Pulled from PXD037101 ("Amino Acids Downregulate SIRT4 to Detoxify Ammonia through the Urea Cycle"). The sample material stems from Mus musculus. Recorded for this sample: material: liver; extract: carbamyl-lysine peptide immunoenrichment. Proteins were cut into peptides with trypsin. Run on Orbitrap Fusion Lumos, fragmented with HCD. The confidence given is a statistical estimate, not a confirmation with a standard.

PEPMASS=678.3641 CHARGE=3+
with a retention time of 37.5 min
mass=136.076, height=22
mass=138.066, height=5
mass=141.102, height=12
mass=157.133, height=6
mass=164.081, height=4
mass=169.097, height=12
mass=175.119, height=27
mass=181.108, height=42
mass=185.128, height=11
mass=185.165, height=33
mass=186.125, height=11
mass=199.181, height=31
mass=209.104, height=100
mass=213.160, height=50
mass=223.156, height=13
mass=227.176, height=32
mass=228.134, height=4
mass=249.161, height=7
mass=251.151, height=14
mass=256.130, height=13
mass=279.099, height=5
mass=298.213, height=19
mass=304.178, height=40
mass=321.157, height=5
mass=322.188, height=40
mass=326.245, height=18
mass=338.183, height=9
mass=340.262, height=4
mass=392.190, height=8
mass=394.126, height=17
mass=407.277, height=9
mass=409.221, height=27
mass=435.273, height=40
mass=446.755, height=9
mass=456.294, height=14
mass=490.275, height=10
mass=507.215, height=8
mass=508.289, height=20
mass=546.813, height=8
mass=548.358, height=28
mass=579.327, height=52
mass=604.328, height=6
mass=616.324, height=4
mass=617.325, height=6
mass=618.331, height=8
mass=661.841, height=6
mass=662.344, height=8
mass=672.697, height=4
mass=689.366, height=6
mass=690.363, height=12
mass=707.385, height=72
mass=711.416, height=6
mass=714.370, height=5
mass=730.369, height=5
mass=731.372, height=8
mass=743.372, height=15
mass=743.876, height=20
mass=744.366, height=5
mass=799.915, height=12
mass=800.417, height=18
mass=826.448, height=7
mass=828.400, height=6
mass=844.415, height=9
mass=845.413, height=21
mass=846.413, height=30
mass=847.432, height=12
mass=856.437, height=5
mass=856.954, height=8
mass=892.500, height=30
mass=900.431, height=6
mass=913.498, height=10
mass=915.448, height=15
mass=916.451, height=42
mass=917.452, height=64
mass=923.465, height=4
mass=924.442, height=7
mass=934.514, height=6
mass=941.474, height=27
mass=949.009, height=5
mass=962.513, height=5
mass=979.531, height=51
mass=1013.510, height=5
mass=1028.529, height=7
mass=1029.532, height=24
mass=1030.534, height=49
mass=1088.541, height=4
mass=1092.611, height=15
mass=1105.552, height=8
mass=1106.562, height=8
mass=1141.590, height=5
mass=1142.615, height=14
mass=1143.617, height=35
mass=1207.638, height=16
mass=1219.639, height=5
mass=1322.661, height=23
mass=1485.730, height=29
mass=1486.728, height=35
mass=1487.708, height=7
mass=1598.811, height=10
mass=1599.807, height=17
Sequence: HALIIYDDLSK(cam)QAVAYR, strong, 90%
Mods: carbamidomethylation on K11
Molecular formula: C92H145N25O27
Calculated monoisotopic mass: 2032.0742 Da
Share of listed intensity explained: 61%
Cleavages seen: 15 of 16
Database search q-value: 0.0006
Order not shown by the fragments: H1-A2
Annotated peaks: Imm-Y at 136.08, internal AL-CO at 157.13, y1 at 175.12, a2 at 181.11, internal AL at 185.13, internal LI-CO at 199.18, b2 at 209.10, internal LI at 227.18, internal YD at 279.10, internal ALI at 298.21, b3-H2O at 304.18, y2-NH3 at 321.16, b3 at 322.19, y2 at 338.18, internal LII at 340.26, y3-NH3 at 392.19, internal YDD at 394.13, a4 at 407.28, y3 at 409.22, b4 at 435.27, y7²⁺ at 446.76, y8²⁺ at 490.28, y4 at 508.29, y9²⁺ at 546.81, b5 at 548.36, y5 at 579.33, y10²⁺ at 604.33, y11²⁺ at 661.84, y11²⁺ M+1 at 662.34, parent-NH3³⁺ at 672.70, y6-NH3 at 690.36, y6 at 707.39, b6 at 711.42, y12²⁺ at 743.37, y12²⁺ M+1 at 743.88, y13²⁺ at 799.92, y13²⁺ M+1 at 800.42, b7 at 826.45, y7 at 892.50, b8-H2O at 923.47, b8 at 941.47, y8-NH3 at 962.51, y8 at 979.53, y9 at 1092.61, b10 at 1141.59, y10 at 1207.64, y11 at 1322.66, y12 at 1485.73, y12 M+1 at 1486.73, y13 at 1598.81, y13 M+1 at 1599.81